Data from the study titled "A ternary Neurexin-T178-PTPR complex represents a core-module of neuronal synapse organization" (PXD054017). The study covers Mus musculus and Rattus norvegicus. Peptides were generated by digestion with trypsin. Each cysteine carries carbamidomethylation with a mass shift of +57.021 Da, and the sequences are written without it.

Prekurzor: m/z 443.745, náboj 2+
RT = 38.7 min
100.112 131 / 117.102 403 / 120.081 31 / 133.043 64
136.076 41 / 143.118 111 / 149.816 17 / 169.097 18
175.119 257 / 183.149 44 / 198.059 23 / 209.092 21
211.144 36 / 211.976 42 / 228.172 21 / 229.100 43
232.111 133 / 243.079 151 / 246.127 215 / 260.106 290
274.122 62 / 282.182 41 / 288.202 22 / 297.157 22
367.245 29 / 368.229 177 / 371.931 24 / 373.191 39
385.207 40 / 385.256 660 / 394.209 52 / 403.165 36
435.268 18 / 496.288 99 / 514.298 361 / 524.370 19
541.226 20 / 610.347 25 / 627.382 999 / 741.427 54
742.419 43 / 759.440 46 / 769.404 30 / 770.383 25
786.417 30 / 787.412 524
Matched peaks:
  133.043 imm C(cam)
  175.119 y1
  183.149 int PI-CO
  211.144 int PI
  232.111 a2
  246.127 int CL-CO
  260.106 b2
  274.122 int CL
  288.202 y2
  367.245 y3-H2O
  368.229 y3-NH3
  373.191 b3
  385.256 y3
  394.209 y6^2+
  403.165 int CLQ[Deamidated]
  496.288 y4-H2O
  514.298 y4
  627.382 y5
  770.383 y6-NH3
  787.412 y6
Proposed peptide: VCLQ[Deamidated]PIR
Assignment confidence: 0.99
Other candidates: n/a
Intensity explained: 74%; Bonds covered: 6 of 6; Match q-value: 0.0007; Precursor neutral mass: 885.475 Da